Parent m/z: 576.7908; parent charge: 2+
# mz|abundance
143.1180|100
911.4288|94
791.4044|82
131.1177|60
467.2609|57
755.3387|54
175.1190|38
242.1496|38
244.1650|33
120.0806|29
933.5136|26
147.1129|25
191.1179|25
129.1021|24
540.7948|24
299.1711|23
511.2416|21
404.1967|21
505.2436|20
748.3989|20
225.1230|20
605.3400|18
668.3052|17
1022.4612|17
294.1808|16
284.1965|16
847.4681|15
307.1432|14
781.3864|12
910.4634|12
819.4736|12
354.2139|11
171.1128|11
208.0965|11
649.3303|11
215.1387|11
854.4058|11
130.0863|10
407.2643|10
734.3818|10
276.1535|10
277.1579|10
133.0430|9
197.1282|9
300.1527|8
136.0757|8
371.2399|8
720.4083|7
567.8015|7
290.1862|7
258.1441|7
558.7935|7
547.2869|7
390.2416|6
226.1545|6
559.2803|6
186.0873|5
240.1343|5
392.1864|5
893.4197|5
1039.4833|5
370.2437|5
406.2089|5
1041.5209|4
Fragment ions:
| m/z | ion |
|---|---|
| 147.11 | y1 +K |
| 244.17 | y2 +P |
| 404.20 | y3 +C(+57.02) |
| 505.24 | y4 +T |
| 668.31 | y5 +Y |
| 755.34 | y6 +S |
| 854.41 | y7 +V |
| 911.43 | y8 +G |
| 1039.48 | y9 +Q |
| 242.15 | b2 +LQ |
| 299.17 | b3 +G |
| 129.10 | y1-H2O |
| 130.09 | y1-NH3 |
| 226.15 | y2-H2O |
| 893.42 | y8-H2O |
| 1022.46 | y9-NH3 |
| 511.24 | y9-H2O(2+) |
| 225.12 | b2-NH3 |
| 467.26 | b5-H2O |
| 133.04 | immonium C(cam) |
| 136.08 | immonium Y |
Possible peptides: {"LQGVSYTC(+57.02)PK": "almost certain"}
PTMs: carbamidomethylation on C8; Elemental formula: C50H81N13O16S; Calculated monoisotopic mass: 1151.5645 Da; Mass error: +2.2 ppm; Share of listed intensity explained: 42%; Cleavages seen: 9 of 9; Observed mass: 1151.567 Da

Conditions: Proteins were proteolysed with trypsin. Recorded with HCD fragmentation (instrument: Orbitrap Exploris 480).